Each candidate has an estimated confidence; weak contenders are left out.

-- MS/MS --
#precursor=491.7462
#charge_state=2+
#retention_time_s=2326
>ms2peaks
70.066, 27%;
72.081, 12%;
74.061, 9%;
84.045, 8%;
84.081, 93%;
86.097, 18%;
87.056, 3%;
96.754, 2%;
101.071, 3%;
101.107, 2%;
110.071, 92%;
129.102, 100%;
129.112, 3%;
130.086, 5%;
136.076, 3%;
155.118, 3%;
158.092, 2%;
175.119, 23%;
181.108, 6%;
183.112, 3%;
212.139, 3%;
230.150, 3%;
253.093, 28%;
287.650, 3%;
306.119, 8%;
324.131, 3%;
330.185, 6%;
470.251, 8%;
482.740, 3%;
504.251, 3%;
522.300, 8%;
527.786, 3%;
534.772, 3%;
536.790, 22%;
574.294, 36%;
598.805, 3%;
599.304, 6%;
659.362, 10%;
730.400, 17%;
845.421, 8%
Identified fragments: 175.119 y1, 522.300 y4, 659.362 y5, 330.185 y5^2, 730.400 y6, 845.421 y7, 253.093 b2, 324.131 b3, 158.092 y1-NH3, 306.119 b3-H2O, 482.740 p-H2O^2, 86.097 L/I immonium, 110.071 H immonium, 129.112 R immonium, 136.076 Y immonium
Top hit: HDAHYAIR
Conf.: confident
Close rivals: none found
Modifications: none; Mass error: -0.2 ppm; Bonds covered: 5 of 7; Source protein: Large ribosomal subunit protein uL29 (TRIADDRAFT_35487, B3RP19); Location: 111-118

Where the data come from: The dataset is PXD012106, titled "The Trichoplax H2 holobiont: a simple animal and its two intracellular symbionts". Species of origin: Trichoplax sp. H2. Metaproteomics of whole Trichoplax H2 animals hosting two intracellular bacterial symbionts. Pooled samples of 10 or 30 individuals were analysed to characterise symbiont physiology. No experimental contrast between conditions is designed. Recorded for this sample: material: whole animals. Enzymatic digestion was performed using trypsin. Instrument: Q Exactive, HCD.